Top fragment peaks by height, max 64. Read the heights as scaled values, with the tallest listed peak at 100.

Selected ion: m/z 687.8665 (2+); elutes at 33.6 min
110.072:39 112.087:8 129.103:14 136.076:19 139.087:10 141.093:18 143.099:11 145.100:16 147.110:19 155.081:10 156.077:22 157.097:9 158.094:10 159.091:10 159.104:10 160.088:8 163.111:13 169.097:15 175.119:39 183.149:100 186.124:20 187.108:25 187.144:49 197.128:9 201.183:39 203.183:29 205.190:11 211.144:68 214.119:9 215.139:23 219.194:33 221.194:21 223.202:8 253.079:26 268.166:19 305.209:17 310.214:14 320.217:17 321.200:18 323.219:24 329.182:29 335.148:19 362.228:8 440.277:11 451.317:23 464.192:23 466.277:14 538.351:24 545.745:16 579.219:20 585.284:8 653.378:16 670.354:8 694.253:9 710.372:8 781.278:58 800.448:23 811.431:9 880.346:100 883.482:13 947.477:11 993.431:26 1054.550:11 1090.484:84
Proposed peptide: TINVM(ox)FDSK(itraq8), probability 0.90
Modifications: oxidation on M5 and an iTRAQ 8-plex tag on K9 | Elemental formula: C53[13C]7H99N14[15N]O19S | Calculated monoisotopic mass: 1373.7168 Da | Precursor mass error: +1.2 ppm | Protein match: protein-glutamine gamma-glutamyltransferase (C7M84_009443, A0A423T6S9) | Location: 711-719 | Species: Penaeus vannamei | Neutral mass: 1373.718 Da | Stretches of unproven order: T1-I2
Matched peaks: a2 at 187.144, b3 at 329.182, y2 at 538.351, y1 at 451.317, y4 at 800.448, b2 at 215.139, y3 at 653.378, y5-64 at 883.482, y5 at 947.477, b2-18 at 197.128

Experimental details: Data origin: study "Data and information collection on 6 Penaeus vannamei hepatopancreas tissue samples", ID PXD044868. Species sampled: Penaeus vannamei. The sample: material: hepatopancreas; treatment: white spot syndrome virus infection; time: 12 h post infection. The protease here was trypsin. The peptides were measured on Q Exactive HF.